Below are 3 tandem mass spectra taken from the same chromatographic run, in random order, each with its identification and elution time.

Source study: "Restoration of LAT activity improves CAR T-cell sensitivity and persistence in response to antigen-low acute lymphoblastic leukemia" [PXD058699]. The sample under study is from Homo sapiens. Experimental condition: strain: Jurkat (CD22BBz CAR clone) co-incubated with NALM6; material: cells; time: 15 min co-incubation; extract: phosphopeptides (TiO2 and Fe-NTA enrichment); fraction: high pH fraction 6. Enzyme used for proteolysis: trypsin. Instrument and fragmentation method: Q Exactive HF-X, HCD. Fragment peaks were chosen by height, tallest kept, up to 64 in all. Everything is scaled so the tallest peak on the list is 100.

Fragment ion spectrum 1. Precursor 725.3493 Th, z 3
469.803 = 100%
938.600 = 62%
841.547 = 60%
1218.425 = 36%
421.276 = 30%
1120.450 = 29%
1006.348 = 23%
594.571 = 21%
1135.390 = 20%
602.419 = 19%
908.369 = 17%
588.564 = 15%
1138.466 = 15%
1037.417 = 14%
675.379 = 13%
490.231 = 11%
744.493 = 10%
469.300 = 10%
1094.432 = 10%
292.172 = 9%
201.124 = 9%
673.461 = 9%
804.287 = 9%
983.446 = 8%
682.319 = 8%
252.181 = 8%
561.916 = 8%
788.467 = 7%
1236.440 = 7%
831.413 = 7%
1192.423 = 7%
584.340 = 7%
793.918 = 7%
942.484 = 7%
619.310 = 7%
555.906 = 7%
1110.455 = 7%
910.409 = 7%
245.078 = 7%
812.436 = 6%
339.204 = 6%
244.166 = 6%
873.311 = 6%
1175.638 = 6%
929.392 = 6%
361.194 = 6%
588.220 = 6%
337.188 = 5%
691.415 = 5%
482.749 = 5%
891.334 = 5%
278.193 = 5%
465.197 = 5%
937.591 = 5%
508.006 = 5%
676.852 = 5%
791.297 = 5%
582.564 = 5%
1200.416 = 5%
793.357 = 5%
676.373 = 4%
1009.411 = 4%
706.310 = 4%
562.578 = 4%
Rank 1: R[Label:13C(6)]ES[Phospho]ESESDETPPAAPQLIK[Label:2H(4)], probability 90% or R[Label:13C(6)]ESES[Phospho]ESDETPPAAPQLIK[Label:2H(4)], probability 10%
Same sequence; the site is what is uncertain.
Fragment ions, assuming the first: 469.803: y9²⁺, 938.600: y9, 841.547: y8, 1218.425: b10-H2O, 421.276: y8²⁺, 1006.348: b8, 1135.390: b9, 602.419: y5, 908.369: b8-H3PO4, 1138.466: b10-H3PO4, 1037.417: b9-H3PO4, 490.231: b4-H3PO4, 744.493: y7, 292.172: b2, 673.461: y6, 804.287: b6, 1236.440: b10, 793.918: y15²⁺, 245.078: int(DE), 339.204: int(PQL), 873.311: b7-H2O, 361.194: b3-H3PO4, 337.188: int(PPAA), 706.310: b6-H3PO4
Elution time: 61.8 minutes

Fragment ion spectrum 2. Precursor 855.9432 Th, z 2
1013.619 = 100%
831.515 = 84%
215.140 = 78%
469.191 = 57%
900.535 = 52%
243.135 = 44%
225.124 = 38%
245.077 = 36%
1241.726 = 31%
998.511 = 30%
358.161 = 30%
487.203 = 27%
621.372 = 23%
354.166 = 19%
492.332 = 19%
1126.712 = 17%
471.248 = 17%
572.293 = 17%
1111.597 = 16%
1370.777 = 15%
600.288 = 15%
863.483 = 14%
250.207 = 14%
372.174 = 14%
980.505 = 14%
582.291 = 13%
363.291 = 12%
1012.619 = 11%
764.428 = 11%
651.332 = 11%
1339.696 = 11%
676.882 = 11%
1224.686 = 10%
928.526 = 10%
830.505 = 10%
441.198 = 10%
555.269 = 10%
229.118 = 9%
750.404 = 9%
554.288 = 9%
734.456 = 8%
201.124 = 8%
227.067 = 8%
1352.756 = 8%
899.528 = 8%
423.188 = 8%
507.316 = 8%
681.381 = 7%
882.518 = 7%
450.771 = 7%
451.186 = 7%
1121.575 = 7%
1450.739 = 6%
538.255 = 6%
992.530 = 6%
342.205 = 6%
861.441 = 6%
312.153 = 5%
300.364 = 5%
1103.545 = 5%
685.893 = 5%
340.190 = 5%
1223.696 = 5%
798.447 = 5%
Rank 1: ELEDLLS[Phospho]PLEELVK[Label:2H(4)], probability 99%
Fragment ions: 1013.619: y9-H3PO4, 831.515: y7, 215.140: a2, 469.191: b4-H2O, 900.535: y8-H3PO4, 243.135: b2, 225.124: b2-H2O, 245.077: int(ED), 1241.726: y11-H3PO4, 998.511: y8, 358.161: int(LED), 487.203: b4, 621.372: y5, 354.166: b3-H2O, 492.332: y4, 1126.712: y10-H3PO4, 471.248: int(LEDL), 572.293: a5, 1111.597: y9, 1370.777: y12-H3PO4, 600.288: b5, 250.207: y2, 372.174: b3, 980.505: y8-H2O, 363.291: y3, 1339.696: y11, 1224.686: y10, 229.118: int(DL), 734.456: y6, 201.124: int(DL-CO), 227.067: int(ED-H2O), 507.316: y9-H3PO4²⁺, 681.381: int(PLEELV), 450.771: y8-H3PO4²⁺, 1121.575: b10-H3PO4, 1450.739: y12-H2O, 992.530: b9-H3PO4, 342.205: int(DLL), 685.893: y12-H3PO4²⁺
Elution time: 129.8 minutes

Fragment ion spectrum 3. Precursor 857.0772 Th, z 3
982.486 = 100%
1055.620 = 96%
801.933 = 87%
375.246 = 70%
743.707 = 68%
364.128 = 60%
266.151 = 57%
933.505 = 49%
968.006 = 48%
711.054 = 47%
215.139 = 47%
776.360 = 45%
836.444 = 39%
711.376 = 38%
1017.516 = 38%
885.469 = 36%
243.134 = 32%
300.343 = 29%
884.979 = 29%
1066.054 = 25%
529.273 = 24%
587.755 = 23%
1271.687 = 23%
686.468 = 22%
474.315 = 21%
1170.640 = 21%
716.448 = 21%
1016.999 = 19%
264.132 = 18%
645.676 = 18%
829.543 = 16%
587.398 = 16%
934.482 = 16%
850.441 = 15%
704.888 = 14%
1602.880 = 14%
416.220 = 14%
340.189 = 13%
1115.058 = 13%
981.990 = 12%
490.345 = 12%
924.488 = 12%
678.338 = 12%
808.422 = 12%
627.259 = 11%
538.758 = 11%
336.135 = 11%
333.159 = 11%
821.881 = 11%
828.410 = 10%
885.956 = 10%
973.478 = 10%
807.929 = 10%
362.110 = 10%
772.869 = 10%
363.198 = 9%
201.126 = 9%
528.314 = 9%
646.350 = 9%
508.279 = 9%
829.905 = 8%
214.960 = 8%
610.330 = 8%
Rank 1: LEPVS[Phospho]PPS[Phospho]PPHTDPELELVPPR[Label:13C(6)], probability 99%
Fragment ions: 982.486: y17²⁺, 1055.620: y9, 801.933: y14²⁺, 375.246: y3, 364.128: int(PVS[Phospho]), 933.505: y17-H3PO4²⁺, 215.139: a2, 836.444: y15-H3PO4²⁺, 243.134: b2, 884.979: y16-H3PO4²⁺, 1271.687: y11, 474.315: y4, 1170.640: y10, 716.448: y6, 1016.999: y18-H3PO4²⁺, 587.398: y5, 704.888: y12²⁺, 340.189: b3, 1115.058: y20-H3PO4²⁺, 973.478: y17-H2O²⁺, 362.110: int(S[Phospho]PP), 528.314: y9²⁺, 508.279: b5-H3PO4
Elution time: 109.5 minutes